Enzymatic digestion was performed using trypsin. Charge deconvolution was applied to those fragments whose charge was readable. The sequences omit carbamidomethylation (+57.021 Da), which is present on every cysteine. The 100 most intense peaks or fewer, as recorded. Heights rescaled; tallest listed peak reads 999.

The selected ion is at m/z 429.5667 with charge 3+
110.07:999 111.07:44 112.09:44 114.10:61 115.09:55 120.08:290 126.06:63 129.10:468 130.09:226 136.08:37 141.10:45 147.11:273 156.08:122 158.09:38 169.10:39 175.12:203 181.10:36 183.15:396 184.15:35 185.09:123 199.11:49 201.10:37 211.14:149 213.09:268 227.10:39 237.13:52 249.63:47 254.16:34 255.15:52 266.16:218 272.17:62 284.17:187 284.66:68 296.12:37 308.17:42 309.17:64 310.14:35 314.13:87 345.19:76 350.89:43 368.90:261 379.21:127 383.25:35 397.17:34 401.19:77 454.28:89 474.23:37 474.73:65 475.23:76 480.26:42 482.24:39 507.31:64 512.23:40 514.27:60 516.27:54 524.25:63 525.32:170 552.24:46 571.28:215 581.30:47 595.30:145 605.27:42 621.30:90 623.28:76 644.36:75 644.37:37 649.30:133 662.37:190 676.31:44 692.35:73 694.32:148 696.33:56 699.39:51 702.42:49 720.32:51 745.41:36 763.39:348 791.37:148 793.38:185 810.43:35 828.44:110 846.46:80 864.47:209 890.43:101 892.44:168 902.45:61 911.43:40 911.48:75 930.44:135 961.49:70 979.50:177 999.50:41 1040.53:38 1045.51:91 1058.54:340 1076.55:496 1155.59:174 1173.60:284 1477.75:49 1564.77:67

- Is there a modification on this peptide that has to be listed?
  No, nothing to report.

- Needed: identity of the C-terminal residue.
  K = lysine.

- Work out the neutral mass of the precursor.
  The neutral mass is 1285.678 Da, from (m/z − 1.00728) × 3.

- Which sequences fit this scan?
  {"LPPDTTHAAVHK": "99%"}

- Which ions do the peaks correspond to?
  {"110.07": "imm. H", "111.07": "imm. H isotope", "129.10": "y1-H2O", "130.09": "y1-NH3", "147.11": "y1", "183.15": "a2", "184.15": "a2 isotope", "211.14": "b2", "266.16": "y2-H2O", "284.17": "y2", "296.12": "internal-PDT-H2O", "308.17": "internal-AVH", "314.13": "internal-PDT", "379.21": "internal-HAAV", "454.28": "y4", "512.23": "internal-PPDTT", "525.32": "y5", "552.24": "internal-PDTTH", "623.28": "internal-PDTTHA", "649.30": "internal-PPDTTH", "662.37": "y6", "745.41": "y7-H2O", "846.46": "y8-H2O", "864.47": "y8", "961.49": "y9-H2O", "979.50": "y9", "1058.54": "y10-H2O", "1076.55": "y10", "1155.59": "y11-H2O", "1173.60": "y11"}

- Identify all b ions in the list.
  b2.

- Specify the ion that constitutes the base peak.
  m/z: 110.07 | Ion: imm. H | Description: the immonium ion of histidine